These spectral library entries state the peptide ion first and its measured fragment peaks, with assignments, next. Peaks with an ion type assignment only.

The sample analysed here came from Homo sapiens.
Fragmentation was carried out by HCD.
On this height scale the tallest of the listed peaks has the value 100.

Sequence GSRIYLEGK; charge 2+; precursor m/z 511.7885
102.055 / 16.2 "E immonium",
129.103 / 100.0 "y1-H2O",
130.087 / 51.1 "y1-NH3",
136.076 / 21.8 "Y immonium",
147.113 / 62.4 "y1",
186.124 / 17.6 "y2-H2O",
187.109 / 10.7 "y2-NH3",
204.135 / 71.9 "y2",
301.162 / 10.0 "b3",
315.168 / 17.9 "y3-H2O",
333.179 / 9.2 "y3",
502.786 / 11.6 "prec-H2O++",
503.278 / 10.6 "prec-NH3++",
577.311 / 20.4 "b5",
662.401 / 16.6 "a6",
690.398 / 25.6 "b6",
791.442 / 23.4 "a7",
819.439 / 59.6 "b7",
848.463 / 7.2 "a8",
876.462 / 24.9 "b8"
Confidence in the match: fairly confident

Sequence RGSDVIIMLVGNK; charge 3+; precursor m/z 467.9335
129.102 / 21.9 "y1-H2O",
130.086 / 2.5 "y1-NH3",
147.113 / 7.7 "y1",
185.165 / 3.7 "int VI-CO",
213.160 / 6.0 "int VI",
217.137 / 22.2 "int IM-CO",
244.130 / 2.6 "y2-NH3",
245.131 / 17.5 "int IM",
261.155 / 11.6 "y2",
318.177 / 38.3 "y3",
344.202 / 7.1 "int MLV",
358.215 / 7.4 "int IIM",
399.159 / 4.5 "b4-NH3",
416.187 / 83.9 "b4",
417.245 / 36.7 "y4",
487.261 / 3.1 "a5",
515.256 / 100.0 "b5",
530.329 / 43.0 "y5",
600.346 / 27.2 "a6",
628.340 / 92.9 "b6",
661.369 / 55.1 "y6",
713.428 / 12.9 "a7",
741.423 / 35.2 "b7",
774.452 / 26.0 "y7",
872.457 / 17.0 "b8"
Confidence in the match: confident